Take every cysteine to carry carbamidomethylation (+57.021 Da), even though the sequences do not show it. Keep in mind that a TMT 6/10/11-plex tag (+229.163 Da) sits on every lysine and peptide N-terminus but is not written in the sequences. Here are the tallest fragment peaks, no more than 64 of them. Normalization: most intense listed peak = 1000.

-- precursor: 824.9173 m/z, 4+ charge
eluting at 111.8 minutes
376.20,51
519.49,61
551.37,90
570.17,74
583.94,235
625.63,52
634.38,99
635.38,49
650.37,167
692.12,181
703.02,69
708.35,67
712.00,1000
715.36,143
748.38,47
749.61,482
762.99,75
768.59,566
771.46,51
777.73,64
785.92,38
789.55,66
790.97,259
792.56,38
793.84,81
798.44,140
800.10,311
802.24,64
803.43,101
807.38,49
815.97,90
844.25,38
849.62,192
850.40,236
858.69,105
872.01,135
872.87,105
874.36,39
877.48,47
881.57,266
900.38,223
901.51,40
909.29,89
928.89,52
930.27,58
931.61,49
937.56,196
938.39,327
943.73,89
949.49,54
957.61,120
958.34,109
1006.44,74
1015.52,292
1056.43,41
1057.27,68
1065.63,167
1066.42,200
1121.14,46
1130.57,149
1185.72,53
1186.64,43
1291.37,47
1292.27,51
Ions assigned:
376.20	y1 +K
715.36	y4 +PNQ
712.00	y10^2+
768.59	y11^2+ +I
900.38	y13^2+ +TY
958.34	y14^2+ +D
1015.52	y15^2+ +D
1066.42	y16^2+ +T
1130.57	y17^2+ +E
551.37	b3 +HAI
650.37	b4 +V
909.29	b6 +VC
519.49	b7^2+ +Q
583.94	b8^2+ +E
634.38	b9^2+ +T
692.12	b10^2+ +D
800.10	b12^2+ +DT
881.57	b13^2+ +Y
938.39	b14^2+ +I
749.61	b11^2+ or b5
790.97	b12-H2O^2+ or y18-H2O^3+
850.40	y12^2+ or y19^3+
First choice: HAIVVCQETDDTYIPLNHMDPNQK (secure)
PTMs: only the fixed ones; Formula: C137[13C]8H228N36[15N]2O45S2; Calculated monoisotopic mass: 3295.6371 Da; Error: +0.9 ppm; From protein: 2-oxoadipate dehydrogenase complex component E1 (DHTKD1, Q96HY7); Residues: 605-628; Organism: Homo sapiens; Neutral mass: 3295.640 Da; Order taken from the database: H1-I3, V5-C6, P15-D20, P21-Q23

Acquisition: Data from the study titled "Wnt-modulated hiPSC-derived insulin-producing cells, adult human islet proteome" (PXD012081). Organism of origin: Homo sapiens. Conditions of this sample: run type: fraction series; material: hiPSC-derived pancreatic endocrine cells and adult pancreatic islets (mixed in TMT pool); extract: basic pH reversed-phase peptide fraction. Digestion protease: trypsin. The spectra come from Orbitrap Fusion, and fragmentation was by CID. Fragments were measured at unit resolution, so match them within 0.5 m/z.